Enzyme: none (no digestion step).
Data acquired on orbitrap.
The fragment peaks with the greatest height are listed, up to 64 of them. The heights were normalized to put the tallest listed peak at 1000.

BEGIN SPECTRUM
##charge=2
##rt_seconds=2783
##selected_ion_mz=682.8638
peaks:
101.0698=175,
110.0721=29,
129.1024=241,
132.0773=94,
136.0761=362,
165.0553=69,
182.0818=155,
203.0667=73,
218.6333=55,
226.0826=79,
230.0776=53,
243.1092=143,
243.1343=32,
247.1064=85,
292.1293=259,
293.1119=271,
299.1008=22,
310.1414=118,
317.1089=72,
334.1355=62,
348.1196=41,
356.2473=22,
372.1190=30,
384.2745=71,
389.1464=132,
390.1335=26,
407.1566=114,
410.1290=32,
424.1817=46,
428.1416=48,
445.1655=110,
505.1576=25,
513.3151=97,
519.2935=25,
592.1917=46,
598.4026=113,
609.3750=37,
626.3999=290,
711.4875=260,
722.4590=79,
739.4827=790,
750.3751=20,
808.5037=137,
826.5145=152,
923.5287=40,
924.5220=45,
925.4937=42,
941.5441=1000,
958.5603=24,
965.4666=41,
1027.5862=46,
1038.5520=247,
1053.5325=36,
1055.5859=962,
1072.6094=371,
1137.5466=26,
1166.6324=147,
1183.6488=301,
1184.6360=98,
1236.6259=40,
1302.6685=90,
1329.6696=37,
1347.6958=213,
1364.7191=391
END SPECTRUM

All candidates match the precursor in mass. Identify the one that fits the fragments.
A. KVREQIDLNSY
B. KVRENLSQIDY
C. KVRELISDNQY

C, namely KVRELISDNQY. Ion types: b and y; matched: 6 for A, 6 for B and 13 for C.

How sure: 99%
Peaks accounted for: 101.0698 imm. Q, 136.0761 imm. Y, 182.0818 y1, 203.0667 int. SD, 230.0776 int. DN, 243.1092 int. NQ, 243.1343 int. EL, 292.1293 y2-H2O, 293.1119 y2-NH3, 299.1008 int. SDN-H2O, 310.1414 y2, 317.1089 int. SDN, 384.2745 b3, 407.1566 y3-NH3, 424.1817 y3, 445.1655 int. SDNQ, 513.3151 b4, 519.2935 b9-H2O++, 598.4026 a5, 609.3750 b5-NH3, 626.3999 b5, 711.4875 a6, 722.4590 b6-NH3, 739.4827 b6, 808.5037 b7-H2O, 826.5145 b7, 923.5287 b8-H2O, 924.5220 b8-NH3, 941.5441 b8, 1027.5862 a9, 1038.5520 b9-NH3, 1055.5859 b9, 1137.5466 y9, 1166.6324 b10-NH3, 1183.6488 b10, 1236.6259 y10, 1364.7191 precursor